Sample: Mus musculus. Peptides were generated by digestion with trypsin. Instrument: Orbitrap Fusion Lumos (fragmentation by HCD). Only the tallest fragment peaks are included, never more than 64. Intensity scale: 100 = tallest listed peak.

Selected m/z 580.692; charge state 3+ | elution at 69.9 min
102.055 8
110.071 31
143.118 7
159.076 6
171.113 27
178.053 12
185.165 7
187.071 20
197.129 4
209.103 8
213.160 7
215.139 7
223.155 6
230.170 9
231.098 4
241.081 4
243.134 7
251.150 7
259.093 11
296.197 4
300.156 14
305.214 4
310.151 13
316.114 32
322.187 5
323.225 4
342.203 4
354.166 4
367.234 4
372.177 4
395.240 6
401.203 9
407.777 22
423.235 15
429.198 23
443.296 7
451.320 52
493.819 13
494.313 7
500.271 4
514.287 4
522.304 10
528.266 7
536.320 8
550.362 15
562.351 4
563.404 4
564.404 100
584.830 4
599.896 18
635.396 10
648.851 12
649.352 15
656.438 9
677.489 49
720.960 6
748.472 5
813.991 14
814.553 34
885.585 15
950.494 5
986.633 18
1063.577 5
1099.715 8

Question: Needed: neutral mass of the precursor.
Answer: 1739.054 Da, where the mass equals 3 times (m/z − 1.00728).

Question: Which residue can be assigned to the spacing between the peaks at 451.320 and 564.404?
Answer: The two peaks differ by 113.084; this matches leucine or isoleucine (L/I), residue mass 113.084.

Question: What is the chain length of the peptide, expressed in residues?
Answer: A total of 13 residues.

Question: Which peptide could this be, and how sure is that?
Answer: IGEEIVITAHILK[TMTpro]
Confidence in the match: 0.99
Other contenders: none

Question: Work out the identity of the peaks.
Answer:
mz,ion
102.055,immonium E
110.071,immonium H
143.118,a2
159.076,int(GE-CO)
171.113,b2
185.165,int(IV-CO)
187.071,int(GE)
197.129,int(IT-H2O)
209.103,int(AH)
213.160,int(IV)
215.139,int(IT)
223.155,int(HI-CO)
231.098,int(EE-CO)
241.081,int(EE-H2O)
243.134,int(EI)
251.150,int(HI)
259.093,int(EE)
300.156,b3
305.214,whole tag
310.151,int(TAH)
316.114,int(GEE)
322.187,int(AHI)
342.203,int(EIV)
354.166,int(EEI-H2O)
372.177,int(EEI)
401.203,a4
407.777,y4 2+
423.235,int(ITAH)
429.198,b4
443.296,y5 2+
451.320,y1
493.819,y6 2+
550.362,y7 2+
564.404,y2
599.896,y8 2+
656.438,y9 2+
677.489,y3
720.960,y10 2+
813.991,y12 2+
814.553,y4
885.585,y5
986.633,y6
1063.577,b10
1099.715,y7

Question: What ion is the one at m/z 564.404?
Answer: That peak, m/z 564.404, is y2: the last 2 residues (LK), charge 1+.

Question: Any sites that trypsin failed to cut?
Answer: Zero missed sites.

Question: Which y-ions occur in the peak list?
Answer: y1, y2, y3, y4, y5, y6, y7, y8, y9, y10 and y12.

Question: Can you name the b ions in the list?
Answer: b2, b3, b4 and b10.